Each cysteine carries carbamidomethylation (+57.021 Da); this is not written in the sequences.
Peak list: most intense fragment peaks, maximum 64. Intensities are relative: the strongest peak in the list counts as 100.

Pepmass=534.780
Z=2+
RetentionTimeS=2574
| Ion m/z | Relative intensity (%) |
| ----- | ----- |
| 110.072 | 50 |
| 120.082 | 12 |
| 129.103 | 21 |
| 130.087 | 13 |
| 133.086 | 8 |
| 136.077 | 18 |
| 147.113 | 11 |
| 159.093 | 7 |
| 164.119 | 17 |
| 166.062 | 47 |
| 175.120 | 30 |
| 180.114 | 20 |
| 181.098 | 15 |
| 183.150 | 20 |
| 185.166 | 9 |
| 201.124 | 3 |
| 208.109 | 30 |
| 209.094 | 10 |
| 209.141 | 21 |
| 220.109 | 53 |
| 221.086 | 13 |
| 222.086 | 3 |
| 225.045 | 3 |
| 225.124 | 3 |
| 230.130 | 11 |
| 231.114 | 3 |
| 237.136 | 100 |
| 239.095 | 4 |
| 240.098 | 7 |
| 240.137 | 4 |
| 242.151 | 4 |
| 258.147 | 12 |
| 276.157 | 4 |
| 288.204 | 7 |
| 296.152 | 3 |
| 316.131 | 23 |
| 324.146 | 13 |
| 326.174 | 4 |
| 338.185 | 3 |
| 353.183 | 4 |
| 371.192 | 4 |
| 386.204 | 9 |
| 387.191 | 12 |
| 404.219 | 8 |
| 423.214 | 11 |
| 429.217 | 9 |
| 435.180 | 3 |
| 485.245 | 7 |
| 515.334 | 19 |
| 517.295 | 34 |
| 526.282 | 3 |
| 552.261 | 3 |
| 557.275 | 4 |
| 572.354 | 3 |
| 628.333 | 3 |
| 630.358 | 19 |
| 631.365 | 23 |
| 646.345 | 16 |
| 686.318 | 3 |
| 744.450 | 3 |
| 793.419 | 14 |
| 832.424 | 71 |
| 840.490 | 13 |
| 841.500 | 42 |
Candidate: VHWELQEK
ID confidence: 99%
Elemental formula: C49H73N13O14 | Calculated mass: 1067.5400 Da
Annotation: 147.113 y1+ | 276.157 y2+ | 404.219 y3+ | 517.295 y4+ | 646.345 y5+ | 832.424 y6+ | 485.245 y7++ | 237.136 b2+ | 423.214 b3+ | 552.261 b4+ | 129.103 y1-H2O+ | 130.087 y1-NH3+ | 258.147 y2-H2O+ | 386.204 y3-H2O+ | 387.191 y3-NH3+ | 628.333 y5-H2O+ | 209.141 a2+ | 242.151 LQ internal | 296.152 HW-CO internal | 316.131 WE internal | 324.146 HW internal | 353.183 ELQ-H2O internal | 371.192 ELQ internal | 429.217 WEL internal | 557.275 WELQ internal | 110.072 Imm-H | 159.093 Imm-W

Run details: Taxon: Homo sapiens. These are HCD spectra.